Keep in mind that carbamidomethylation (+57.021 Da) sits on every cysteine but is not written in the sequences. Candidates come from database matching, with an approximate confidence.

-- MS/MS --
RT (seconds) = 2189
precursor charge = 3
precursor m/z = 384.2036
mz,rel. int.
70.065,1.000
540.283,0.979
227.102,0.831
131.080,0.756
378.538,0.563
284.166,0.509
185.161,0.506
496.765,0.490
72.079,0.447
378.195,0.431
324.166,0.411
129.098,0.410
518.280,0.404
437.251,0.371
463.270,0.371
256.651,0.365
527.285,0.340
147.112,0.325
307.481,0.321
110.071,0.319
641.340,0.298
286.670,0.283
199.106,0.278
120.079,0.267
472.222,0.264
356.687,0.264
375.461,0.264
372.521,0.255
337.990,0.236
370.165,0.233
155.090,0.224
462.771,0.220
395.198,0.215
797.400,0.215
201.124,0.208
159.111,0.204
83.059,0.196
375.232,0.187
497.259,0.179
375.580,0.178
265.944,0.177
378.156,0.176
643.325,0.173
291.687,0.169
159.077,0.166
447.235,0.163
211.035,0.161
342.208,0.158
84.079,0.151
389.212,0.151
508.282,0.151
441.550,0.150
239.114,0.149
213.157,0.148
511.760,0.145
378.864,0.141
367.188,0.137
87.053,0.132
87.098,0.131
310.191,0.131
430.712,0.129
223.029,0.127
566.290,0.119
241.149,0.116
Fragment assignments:
- y1, 147.112
- y2, 284.166
- y5, 643.325
- y7²⁺, 447.235
- y8²⁺, 496.765
- y9²⁺, 540.283
- b2, 159.077
- b4, 395.198
- b5, 508.282
- a2, 131.080
- precursor-H2O³⁺, 378.195
- int(SVH), 324.166
- int(SVHL), 437.251
- P immonium, 70.065
- V immonium, 72.079
- K-NH3 immonium, 84.079
- H immonium, 110.071
- F immonium, 120.079
Candidate peptides:
  ASVHLPFDHK [confident, 99%]
Modified residues: none | Monoisotopic mass: 1149.5931 Da | Bond coverage: 7 of 9 | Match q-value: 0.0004

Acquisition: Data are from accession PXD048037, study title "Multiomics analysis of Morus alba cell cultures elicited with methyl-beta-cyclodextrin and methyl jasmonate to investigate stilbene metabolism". The sample was obtained from Morus alba. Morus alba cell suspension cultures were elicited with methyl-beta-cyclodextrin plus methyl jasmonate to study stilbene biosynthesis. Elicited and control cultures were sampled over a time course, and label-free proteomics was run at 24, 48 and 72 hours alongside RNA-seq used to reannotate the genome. Sample conditions: material: suspension culture cells; extract: total protein, phenol extraction, tryptic digest. Digestion enzyme: trypsin. MS/MS on 6550 iFunnel Q-TOF LC/MS, fragmentation by CID.